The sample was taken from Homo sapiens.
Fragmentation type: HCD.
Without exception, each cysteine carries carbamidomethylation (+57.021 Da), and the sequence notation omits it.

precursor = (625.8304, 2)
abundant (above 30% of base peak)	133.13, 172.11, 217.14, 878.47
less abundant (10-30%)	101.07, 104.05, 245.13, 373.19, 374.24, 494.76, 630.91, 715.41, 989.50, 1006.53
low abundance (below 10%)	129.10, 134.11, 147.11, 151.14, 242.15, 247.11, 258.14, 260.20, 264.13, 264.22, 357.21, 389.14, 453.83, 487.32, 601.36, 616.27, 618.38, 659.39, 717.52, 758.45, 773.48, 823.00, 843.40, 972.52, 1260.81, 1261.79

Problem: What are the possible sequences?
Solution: {"MIQYNNLNLK": 0.99}

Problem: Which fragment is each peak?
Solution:
* 101.07 = imm. Q
* 104.05 = imm. M
* 129.10 = y1-18
* 147.11 = y1
* 217.14 = a2
* 242.15 = internal-IQ
* 245.13 = b2
* 260.20 = y2
* 357.21 = y3-17
* 373.19 = b3
* 374.24 = y3
* 487.32 = y4
* 601.36 = y5
* 715.41 = y6
* 878.47 = y7
* 989.50 = y8-17
* 1006.53 = y8

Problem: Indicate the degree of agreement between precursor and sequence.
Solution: Taking 625.8317 as the calculated m/z, the error equals -2.1 ppm.

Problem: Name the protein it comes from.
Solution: C-1-tetrahydrofolate synthase, cytoplasmic (MTHFD1, P11586), residues 304 to 313.